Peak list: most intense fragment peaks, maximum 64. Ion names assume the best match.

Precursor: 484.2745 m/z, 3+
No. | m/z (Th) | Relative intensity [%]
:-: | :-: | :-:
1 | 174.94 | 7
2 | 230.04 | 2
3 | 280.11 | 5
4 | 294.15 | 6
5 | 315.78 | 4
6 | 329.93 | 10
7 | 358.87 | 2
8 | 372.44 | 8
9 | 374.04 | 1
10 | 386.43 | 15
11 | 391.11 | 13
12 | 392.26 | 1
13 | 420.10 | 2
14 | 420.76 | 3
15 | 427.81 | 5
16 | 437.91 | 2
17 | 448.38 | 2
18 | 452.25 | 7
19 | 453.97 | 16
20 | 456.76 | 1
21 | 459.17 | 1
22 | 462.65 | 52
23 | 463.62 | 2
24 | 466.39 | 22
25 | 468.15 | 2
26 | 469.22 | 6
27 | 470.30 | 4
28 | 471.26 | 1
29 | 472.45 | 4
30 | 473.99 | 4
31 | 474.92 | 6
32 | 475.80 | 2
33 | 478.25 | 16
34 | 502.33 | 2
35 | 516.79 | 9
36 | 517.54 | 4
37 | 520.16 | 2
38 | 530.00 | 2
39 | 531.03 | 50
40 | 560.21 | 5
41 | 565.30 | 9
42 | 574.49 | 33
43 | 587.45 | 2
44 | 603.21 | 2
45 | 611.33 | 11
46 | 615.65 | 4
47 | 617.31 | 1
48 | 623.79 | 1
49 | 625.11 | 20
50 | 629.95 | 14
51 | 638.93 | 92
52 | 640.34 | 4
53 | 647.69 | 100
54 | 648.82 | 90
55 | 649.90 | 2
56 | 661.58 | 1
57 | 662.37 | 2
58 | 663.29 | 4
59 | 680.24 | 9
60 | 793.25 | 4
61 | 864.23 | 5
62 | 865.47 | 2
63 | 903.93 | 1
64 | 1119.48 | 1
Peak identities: 174.94 -> y1+ +R; 391.11 -> y3+ +SE; 520.16 -> y4+ +E; 680.24 -> y5+ +C[Carbamidomethyl]; 793.25 -> y6+ +L; 864.23 -> y7+ +A; 587.45 -> b1+ +[TMT6plex]-K[TMT6plex]; 294.15 -> b1++; 329.93 -> b2++ +A; 386.43 -> b3++ +L; 466.39 -> b4++ +C[Carbamidomethyl]; 531.03 -> b5++ +E; 574.49 -> b6++ +S; 638.93 -> b7++ +E; 640.34 -> b2-H2O+; 565.30 -> b6-H2O++; 629.95 -> b7-H2O++; 478.25 -> parent-H2O+++; 392.26 -> y3+ isotope
Top candidate: [TMT6plex]-K[TMT6plex]ALC[Carbamidomethyl]ESER
Reliability: firm, 99%
Formula: C55[13C]8H109N15[15N]2O19S
Calculated mass: 1449.8015 Da
Bond coverage: 7 of 7
Precursor neutral mass: 1449.802 Da
Order not shown by the fragments: none

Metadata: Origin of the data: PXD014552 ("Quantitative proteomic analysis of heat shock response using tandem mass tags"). The sample was prepared from Saccharomyces cerevisiae. Sample details: run type: fraction series; method: TMT 2-plex, multinotch SPS-MS3, Orbitrap Fusion; fraction: fraction 19. Fragment tolerance: 0.5 m/z.